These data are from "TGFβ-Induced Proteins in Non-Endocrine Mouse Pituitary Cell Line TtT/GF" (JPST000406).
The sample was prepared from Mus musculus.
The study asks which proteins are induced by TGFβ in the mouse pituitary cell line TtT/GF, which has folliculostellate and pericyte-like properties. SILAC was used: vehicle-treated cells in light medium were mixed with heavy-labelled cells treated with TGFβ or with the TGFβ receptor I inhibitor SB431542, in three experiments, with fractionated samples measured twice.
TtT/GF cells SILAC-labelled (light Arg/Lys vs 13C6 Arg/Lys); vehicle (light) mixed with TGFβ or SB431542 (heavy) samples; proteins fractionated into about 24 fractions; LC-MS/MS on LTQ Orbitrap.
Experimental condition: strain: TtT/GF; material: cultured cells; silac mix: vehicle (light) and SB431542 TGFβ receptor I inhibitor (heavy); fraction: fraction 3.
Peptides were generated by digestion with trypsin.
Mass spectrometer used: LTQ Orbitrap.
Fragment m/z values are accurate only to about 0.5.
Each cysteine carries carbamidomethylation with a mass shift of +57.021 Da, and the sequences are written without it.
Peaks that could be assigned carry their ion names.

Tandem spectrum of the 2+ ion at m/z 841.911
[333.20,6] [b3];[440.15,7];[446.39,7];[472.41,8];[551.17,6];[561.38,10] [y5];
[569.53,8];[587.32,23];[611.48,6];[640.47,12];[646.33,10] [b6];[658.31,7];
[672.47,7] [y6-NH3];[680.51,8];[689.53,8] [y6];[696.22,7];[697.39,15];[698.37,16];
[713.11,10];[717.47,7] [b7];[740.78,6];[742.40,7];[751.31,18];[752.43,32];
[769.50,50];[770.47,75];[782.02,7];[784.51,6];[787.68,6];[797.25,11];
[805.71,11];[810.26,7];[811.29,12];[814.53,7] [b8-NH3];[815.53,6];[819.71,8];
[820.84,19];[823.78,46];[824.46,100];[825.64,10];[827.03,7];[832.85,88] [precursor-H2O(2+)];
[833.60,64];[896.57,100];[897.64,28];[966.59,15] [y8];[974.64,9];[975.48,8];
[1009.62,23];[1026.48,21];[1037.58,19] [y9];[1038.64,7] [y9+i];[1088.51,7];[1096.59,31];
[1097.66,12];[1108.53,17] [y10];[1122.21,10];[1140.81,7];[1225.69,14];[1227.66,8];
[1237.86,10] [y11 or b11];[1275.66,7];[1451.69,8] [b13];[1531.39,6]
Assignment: NFALEAANYQDTIGR
Reliability: confident, 99%
PTMs: none | Monoisotopic mass: 1681.8060 Da | Share of listed intensity explained: 19% | Protein match: Vimentin (Vim, P20152) | Protein's organism: Mus musculus | Termini: one end was not made by the enzyme | Order not fixed by the main ion series: N1-A3, L4-E5, N8-Y9, D11-I13, G14-R15